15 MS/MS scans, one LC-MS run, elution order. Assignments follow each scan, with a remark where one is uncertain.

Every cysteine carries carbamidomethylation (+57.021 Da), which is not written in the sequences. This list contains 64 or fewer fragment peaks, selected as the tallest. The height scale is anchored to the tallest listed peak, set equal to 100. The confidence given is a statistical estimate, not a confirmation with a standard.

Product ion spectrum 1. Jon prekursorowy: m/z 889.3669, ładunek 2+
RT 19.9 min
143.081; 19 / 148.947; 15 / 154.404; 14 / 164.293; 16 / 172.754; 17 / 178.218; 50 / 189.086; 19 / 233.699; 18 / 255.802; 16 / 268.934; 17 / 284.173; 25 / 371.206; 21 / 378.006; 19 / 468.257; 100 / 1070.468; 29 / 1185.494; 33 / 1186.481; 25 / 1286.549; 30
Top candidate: STSSETDCNDNVPSHK
Match probability: 90%
Other contenders: none
Modifications: only the fixed ones; Monoisotopic mass: 1776.7221 Da; Protein match: GRB2-associated-binding protein 1 (GAB1, Q13480); Measured neutral mass: 1776.719 Da
Assigned peaks:
m/z 468.26: y4
m/z 1185.49: y10
m/z 1286.55: y11
m/z 1070.47: y9
m/z 284.17: y2
m/z 371.21: y3
m/z 189.09: b2

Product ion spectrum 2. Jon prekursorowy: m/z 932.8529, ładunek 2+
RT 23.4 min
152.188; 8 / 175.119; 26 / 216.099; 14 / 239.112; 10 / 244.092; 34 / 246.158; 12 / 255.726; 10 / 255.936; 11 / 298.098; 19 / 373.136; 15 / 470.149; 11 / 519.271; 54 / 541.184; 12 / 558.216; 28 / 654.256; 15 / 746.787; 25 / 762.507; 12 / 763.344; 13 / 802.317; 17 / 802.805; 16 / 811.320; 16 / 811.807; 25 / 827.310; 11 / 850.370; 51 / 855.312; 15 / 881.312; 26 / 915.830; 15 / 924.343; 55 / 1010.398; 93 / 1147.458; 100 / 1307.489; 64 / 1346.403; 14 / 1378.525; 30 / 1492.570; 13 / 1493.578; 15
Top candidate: NEENACHCSEDCLAR
Match probability: 99%
Other contenders: none
Modifications: only the fixed ones; Monoisotopic mass: 1863.6934 Da; Protein match: Autotaxin (ENPP2, Q13822); Measured neutral mass: 1863.691 Da
Assigned peaks:
m/z 1147.46: y9
m/z 1010.40: y8
m/z 1307.49: y10
m/z 924.34: prec-NH3++
m/z 519.27: y4
m/z 850.37: y7
m/z 244.09: b2
m/z 1378.53: y11
m/z 558.22: b5
m/z 175.12: y1
m/z 746.79: y12++
m/z 298.10: int CH
m/z 802.32: y13-H2O++
m/z 802.81: y13-NH3++
m/z 811.32: y13++
m/z 1493.58: y12 isotope
m/z 654.26: y10++
m/z 855.31: b7
m/z 373.14: b3
m/z 216.10: a2
m/z 763.34: y6
m/z 1492.57: y12
m/z 541.18: b5-NH3
m/z 246.16: y2
m/z 470.15: b4-NH3
m/z 827.31: a7

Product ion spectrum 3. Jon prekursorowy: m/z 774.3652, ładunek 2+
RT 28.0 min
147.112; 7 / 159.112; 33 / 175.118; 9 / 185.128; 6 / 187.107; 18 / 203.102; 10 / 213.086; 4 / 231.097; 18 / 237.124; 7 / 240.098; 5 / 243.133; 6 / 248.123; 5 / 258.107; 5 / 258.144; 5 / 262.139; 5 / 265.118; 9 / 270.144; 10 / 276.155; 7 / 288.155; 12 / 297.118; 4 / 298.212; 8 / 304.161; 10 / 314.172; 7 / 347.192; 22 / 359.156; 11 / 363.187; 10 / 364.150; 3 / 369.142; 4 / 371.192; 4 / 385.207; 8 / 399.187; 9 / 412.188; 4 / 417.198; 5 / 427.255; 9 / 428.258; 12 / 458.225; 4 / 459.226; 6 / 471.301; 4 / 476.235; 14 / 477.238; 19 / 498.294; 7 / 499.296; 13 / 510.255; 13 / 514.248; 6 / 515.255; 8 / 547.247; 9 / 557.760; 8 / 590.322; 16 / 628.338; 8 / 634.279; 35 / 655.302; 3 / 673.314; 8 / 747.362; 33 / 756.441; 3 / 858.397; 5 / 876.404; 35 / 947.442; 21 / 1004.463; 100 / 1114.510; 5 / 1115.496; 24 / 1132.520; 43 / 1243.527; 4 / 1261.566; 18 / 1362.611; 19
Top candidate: unidentified
Measured neutral mass: 1546.716 Da
Several fragments fit a peptide of similar m/z: SVTEQGAELSNEER (2+), giving y1 175.12, b2 187.11, b3 288.16, y2 304.16, b4 417.20, y4 547.25, y5 634.28, b7 673.31, y6 747.36, y7 876.40, y8 947.44, y9 1004.46, y10 1132.52, y11 1261.57, y12 1362.61

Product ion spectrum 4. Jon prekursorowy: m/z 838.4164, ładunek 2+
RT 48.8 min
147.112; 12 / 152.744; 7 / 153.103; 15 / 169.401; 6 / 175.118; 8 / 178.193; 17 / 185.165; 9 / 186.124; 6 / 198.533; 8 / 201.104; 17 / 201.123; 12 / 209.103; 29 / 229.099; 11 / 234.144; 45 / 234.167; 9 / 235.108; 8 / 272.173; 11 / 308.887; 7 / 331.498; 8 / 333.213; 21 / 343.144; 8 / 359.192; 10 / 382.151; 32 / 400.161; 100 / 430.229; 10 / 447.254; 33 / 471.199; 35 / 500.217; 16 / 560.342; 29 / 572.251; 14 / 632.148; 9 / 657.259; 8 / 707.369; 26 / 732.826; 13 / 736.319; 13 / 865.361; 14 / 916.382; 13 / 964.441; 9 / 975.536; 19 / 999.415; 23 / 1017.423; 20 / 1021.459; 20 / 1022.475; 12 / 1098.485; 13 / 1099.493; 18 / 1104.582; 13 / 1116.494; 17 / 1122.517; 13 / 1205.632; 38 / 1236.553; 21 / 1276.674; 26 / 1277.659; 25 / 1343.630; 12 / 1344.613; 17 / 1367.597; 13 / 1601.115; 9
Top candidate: DFHATESQTVLNVSK
Match probability: 99%
Other contenders: none
Modifications: none; Monoisotopic mass: 1674.8213 Da; Protein match: GRAM domain-containing protein 2B (GRAMD2B, Q96HH9); Measured neutral mass: 1674.818 Da
Assigned peaks:
m/z 400.16: b3
m/z 234.14: y2
m/z 1205.63: y11
m/z 471.20: b4
m/z 447.25: y4
m/z 382.15: b3-H2O
m/z 209.10: int HA
m/z 560.34: y5
m/z 1276.67: y12
m/z 707.37: y13++
m/z 999.42: b9-H2O
m/z 333.21: y3
m/z 1017.42: b9
m/z 975.54: y9
m/z 1116.49: b10
m/z 500.22: b9-H2O++
m/z 572.25: b5
m/z 916.38: b8
m/z 1098.49: b10-H2O
m/z 1104.58: y10
m/z 1343.63: b12
m/z 201.12: int TV
m/z 147.11: y1
m/z 430.23: y4-NH3
m/z 235.11: a2
Likely co-fragmented peptide: VLPMNTGVEAGETACK (2+), giving y9 964.44, y10 1021.46, y12 1236.55, y13 1367.60

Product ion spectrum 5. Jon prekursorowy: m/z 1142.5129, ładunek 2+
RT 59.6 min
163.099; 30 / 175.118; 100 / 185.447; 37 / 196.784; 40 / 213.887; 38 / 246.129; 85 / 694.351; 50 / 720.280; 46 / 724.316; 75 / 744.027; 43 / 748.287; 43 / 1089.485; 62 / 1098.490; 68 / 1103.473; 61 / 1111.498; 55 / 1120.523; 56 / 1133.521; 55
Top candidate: no peptide assigned
Measured neutral mass: 2283.011 Da

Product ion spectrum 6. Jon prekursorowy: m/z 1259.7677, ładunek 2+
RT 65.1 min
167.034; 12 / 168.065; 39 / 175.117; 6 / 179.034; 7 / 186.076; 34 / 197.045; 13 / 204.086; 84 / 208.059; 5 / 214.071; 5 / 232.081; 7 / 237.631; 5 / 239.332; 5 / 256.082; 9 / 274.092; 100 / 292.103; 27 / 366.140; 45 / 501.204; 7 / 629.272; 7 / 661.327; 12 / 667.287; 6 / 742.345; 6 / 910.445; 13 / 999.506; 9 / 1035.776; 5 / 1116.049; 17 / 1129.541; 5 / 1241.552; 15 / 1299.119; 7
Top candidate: none found
Measured neutral mass: 2517.521 Da

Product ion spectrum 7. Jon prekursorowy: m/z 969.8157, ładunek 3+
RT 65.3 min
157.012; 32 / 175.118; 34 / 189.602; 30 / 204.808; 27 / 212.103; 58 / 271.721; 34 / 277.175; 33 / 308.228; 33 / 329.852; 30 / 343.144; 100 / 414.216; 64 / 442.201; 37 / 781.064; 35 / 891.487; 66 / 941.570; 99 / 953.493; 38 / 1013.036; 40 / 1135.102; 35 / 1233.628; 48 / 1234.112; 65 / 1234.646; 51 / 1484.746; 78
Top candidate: no peptide assigned
Measured neutral mass: 2906.425 Da

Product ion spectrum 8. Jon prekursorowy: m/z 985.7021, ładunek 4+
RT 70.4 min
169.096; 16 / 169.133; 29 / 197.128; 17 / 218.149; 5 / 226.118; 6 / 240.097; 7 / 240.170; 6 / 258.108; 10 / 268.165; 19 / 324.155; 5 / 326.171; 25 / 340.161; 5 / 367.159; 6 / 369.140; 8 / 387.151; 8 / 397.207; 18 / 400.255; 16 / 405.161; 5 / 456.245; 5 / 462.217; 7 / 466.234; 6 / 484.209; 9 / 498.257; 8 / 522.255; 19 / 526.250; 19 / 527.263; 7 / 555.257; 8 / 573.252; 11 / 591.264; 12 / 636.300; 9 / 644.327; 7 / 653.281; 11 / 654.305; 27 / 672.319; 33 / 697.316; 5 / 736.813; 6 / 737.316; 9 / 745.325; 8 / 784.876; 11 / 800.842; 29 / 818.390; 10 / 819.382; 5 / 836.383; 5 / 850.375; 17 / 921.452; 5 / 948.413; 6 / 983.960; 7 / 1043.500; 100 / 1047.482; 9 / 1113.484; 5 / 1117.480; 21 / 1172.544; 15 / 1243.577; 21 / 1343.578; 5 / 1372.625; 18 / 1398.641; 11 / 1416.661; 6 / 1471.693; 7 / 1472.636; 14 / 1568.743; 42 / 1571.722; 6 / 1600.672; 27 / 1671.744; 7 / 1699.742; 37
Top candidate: no confident match
Measured neutral mass: 3938.779 Da

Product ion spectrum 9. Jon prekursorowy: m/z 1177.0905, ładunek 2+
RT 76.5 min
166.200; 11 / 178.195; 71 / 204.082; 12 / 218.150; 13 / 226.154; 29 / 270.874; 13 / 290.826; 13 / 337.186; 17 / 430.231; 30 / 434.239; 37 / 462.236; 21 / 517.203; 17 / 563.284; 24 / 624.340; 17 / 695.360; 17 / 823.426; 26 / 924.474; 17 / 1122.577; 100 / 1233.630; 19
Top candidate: [Gln->pyro-Glu]-QPGPVTNGQLQQPTTGAASGGYIK
Match probability: 90%
Other contenders: none
Modifications: cyclisation to pyroglutamate on the N-terminus; Monoisotopic mass: 2352.1710 Da; Protein match: Synaptosomal-associated protein 23 (SNAP23, O00161); Measured neutral mass: 2352.166 Da
Assigned peaks:
m/z 1122.58: y12
m/z 434.24: a5
m/z 823.43: y9
m/z 563.28: b6
m/z 462.24: b5
m/z 1233.63: y13-NH3
m/z 624.34: y6
m/z 695.36: y7
m/z 924.47: y10

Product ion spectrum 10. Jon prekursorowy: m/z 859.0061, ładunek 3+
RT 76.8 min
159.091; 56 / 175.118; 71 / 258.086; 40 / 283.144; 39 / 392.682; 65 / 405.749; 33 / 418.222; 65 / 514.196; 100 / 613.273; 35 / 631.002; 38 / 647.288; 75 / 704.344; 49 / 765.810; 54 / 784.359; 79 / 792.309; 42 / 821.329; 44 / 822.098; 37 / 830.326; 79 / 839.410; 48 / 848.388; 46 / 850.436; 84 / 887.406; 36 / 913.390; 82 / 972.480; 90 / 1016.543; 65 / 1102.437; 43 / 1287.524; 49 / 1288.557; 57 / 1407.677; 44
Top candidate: no peptide assigned
Measured neutral mass: 2573.996 Da

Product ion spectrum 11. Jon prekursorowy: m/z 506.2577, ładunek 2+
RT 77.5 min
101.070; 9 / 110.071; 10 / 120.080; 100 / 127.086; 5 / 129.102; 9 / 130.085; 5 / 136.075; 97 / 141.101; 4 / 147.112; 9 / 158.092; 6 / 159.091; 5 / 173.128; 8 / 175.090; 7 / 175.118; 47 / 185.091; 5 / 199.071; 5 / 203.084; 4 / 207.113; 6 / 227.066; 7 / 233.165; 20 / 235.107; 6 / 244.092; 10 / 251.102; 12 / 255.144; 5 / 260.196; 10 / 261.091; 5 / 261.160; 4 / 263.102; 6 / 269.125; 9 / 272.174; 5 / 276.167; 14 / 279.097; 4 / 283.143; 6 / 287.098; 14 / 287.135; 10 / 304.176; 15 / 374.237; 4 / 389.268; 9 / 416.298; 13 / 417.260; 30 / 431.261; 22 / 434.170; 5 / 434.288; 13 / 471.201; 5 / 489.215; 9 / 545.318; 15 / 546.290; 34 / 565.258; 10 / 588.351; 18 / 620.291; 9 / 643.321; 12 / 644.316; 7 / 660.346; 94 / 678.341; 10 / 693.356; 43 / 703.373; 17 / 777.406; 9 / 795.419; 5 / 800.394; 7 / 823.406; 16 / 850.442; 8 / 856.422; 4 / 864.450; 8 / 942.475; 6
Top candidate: FSVLMQMR
Match probability: 80%
Other contenders: another sequence or form (confidence 20%)
Measured neutral mass: 1010.501 Da
Assigned peaks:
m/z 120.08: imm F
m/z 175.12: y1
m/z 678.34: y5
m/z 565.26: y4
m/z 101.07: imm Q
m/z 777.41: y6
m/z 864.45: y7
m/z 207.11: a2
m/z 235.11: b2
m/z 158.09: y1-NH3

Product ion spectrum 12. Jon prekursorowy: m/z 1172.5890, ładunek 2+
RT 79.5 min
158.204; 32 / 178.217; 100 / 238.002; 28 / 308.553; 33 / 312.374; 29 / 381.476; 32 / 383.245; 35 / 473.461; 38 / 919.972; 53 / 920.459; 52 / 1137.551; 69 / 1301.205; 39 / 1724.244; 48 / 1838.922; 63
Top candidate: AGTYLPQSYLIHEHMVITDR
Match probability: 60%
Other contenders: another sequence or form (confidence 40%)
Measured neutral mass: 2343.163 Da
Assigned peaks:
m/z 1137.55: y9
m/z 1838.92: y15
m/z 919.97: y15++

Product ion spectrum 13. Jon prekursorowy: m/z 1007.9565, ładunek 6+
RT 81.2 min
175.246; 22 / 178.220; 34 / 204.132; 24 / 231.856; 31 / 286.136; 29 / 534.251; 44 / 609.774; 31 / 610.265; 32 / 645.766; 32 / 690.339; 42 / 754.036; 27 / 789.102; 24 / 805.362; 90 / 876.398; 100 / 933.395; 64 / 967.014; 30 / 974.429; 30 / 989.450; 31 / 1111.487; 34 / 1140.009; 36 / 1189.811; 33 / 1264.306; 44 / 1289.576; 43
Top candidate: no peptide assigned
Measured neutral mass: 6041.695 Da

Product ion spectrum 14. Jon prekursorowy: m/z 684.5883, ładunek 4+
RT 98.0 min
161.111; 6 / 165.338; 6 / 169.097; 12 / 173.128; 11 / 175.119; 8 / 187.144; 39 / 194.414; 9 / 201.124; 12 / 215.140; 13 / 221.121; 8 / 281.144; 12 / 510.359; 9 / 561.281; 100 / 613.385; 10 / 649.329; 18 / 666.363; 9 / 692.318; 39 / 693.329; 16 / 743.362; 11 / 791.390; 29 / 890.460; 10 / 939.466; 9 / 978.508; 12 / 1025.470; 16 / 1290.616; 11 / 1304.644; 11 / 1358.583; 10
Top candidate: TITSQWKEEDATLSSPAVVMPTMGR
Match probability: 90%
Other contenders: none
Modifications: none; Monoisotopic mass: 2734.3306 Da; Protein match: Methylmalonate-semialdehyde/malonate-semialdehyde dehydrogenase [acylating], mitochondrial (ALDH6A1, Q02252); Measured neutral mass: 2734.324 Da
Assigned peaks:
m/z 561.28: y5
m/z 187.14: a2
m/z 692.32: y6
m/z 791.39: y7
m/z 215.14: b2
m/z 281.14: y5++
m/z 169.10: int PA
m/z 201.12: int LS
m/z 173.13: int LS-CO
m/z 743.36: b13-H2O++
m/z 890.46: y8
m/z 175.12: y1

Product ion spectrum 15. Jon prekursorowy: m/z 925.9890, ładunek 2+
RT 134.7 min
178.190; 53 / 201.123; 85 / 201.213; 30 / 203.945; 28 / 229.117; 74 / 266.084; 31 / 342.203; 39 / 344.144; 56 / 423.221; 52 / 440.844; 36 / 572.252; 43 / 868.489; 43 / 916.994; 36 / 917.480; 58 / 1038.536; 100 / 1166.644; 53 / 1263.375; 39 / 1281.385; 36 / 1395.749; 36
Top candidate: DLLDDLKSELTGKFEK
Match probability: 90%
Other contenders: none
Modifications: none; Monoisotopic mass: 1849.9673 Da; Protein match: Annexin A5 (ANXA5, P08758); Measured neutral mass: 1849.963 Da
Assigned peaks:
m/z 1038.54: y9
m/z 201.12: a2
m/z 229.12: b2
m/z 917.48: prec-NH3++
m/z 344.14: int LDD
m/z 1166.64: y10
m/z 423.22: y3
m/z 868.49: y15++
m/z 572.25: b5
m/z 342.20: b3
m/z 916.99: prec-H2O++

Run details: Species sampled: Homo sapiens. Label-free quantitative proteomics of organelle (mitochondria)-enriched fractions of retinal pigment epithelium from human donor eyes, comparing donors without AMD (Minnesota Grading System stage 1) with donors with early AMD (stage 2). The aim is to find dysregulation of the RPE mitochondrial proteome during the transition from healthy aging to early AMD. Conditions of this sample: material: retinal pigment epithelium, organelle-enriched fraction; clinical group: early AMD (Minnesota Grading System stage 2). Digestion enzyme: trypsin. Spectra from Orbitrap Fusion Lumos.